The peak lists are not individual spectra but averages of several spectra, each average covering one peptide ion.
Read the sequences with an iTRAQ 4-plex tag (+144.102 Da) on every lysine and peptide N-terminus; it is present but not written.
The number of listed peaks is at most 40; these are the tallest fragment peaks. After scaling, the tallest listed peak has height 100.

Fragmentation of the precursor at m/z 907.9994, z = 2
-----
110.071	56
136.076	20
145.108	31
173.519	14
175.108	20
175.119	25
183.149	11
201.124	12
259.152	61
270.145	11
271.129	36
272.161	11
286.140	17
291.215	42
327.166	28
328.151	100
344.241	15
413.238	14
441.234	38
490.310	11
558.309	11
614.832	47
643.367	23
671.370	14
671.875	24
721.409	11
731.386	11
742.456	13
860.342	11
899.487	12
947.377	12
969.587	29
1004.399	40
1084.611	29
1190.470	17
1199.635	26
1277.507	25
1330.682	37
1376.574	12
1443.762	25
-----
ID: NILMDDNLLNNIIR
Confidence: firm, 99%
Modified residues: only the fixed ones
Formula: C75[13C]3H135N22[15N]O24S
Calculated monoisotopic mass: 1813.9842 Da
Intensity explained: 31%
Cleavages seen: 8 of 13
From protein: Putative histone-lysine N-methyltransferase 1 (SET1, C6KTD2)
Protein's organism: Plasmodium falciparum
Order not fixed by the main ion series: N7-L8, L9-I13
Assignments:
  175.119 y1 +R
  742.456 y6
  969.587 y8 +NL
  1084.611 y9 +D
  1199.635 y10 +D
  1330.682 y11 +M
  1443.762 y12 +L
  259.152 b1 +N
  731.386 b5
  344.241 a2
  899.487 precursor-NH3 2+
  145.108 tag ion

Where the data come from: Biological source: Plasmodium falciparum. The data were collected using HCD fragmentation.